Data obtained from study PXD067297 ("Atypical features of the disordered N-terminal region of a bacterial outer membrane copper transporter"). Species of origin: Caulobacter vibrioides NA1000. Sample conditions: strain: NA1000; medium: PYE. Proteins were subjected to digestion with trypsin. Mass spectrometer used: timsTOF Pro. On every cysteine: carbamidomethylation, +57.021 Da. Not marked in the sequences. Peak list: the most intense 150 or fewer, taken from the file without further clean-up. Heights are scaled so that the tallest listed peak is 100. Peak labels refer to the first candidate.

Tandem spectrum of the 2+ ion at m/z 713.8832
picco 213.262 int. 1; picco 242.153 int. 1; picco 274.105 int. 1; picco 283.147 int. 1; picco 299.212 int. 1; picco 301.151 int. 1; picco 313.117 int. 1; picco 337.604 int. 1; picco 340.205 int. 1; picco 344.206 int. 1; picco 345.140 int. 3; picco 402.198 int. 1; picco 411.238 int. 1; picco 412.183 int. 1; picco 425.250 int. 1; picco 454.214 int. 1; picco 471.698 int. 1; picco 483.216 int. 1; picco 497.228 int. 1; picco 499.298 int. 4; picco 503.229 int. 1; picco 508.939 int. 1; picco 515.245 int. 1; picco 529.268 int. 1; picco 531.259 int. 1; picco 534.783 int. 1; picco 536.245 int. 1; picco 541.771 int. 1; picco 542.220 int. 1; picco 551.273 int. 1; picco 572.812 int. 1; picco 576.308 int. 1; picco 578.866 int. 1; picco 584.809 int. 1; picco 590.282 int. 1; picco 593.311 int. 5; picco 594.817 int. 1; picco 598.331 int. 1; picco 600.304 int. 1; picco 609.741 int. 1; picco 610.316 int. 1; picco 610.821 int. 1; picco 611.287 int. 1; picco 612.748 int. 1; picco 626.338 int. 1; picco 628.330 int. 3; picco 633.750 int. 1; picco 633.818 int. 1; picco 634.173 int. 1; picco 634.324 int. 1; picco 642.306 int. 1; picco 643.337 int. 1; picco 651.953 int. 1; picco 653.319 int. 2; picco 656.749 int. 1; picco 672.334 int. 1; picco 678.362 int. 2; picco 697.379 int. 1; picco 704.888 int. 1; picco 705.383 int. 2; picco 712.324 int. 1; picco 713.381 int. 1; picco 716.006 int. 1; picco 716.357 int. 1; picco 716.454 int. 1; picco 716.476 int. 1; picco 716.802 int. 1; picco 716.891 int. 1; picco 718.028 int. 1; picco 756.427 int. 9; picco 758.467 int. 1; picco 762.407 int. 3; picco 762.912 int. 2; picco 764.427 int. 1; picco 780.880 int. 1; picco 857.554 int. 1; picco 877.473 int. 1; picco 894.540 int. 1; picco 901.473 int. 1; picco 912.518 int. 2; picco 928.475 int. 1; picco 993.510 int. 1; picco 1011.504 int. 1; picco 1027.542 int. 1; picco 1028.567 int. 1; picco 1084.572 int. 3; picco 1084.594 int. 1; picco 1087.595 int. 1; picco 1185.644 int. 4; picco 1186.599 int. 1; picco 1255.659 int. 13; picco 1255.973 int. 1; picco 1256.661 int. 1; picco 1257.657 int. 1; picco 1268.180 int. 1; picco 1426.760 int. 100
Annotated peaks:
499.30: y4
628.33: y5
756.43: y6
912.52: y8
1027.54: y9
1084.57: y10
1185.64: y11
593.31: y11^2
678.36: y13^2
242.15: b3
515.25: b6
928.48: b10
610.32: y5-H2O
584.81: y11-NH3^2
497.23: b6-H2O
653.32: b8-H2O
704.89: precursor-H2O^2
705.38: precursor-NH3^2
1426.76: precursor
345.14: internal ATGD
Candidate sequences: {"AVATGDGVKEPLNR": "99%"}
Modified residues: none
Chemical formula: C60H103N19O21
Mass error: -4.0 ppm
Matched intensity: 71%
Bonds covered: 8 of 13
Precursor neutral mass: 1425.752 Da
Cleavage: one end was not made by the enzyme
Residues the ladder does not order: V2-A3, G7-V8, P11-R14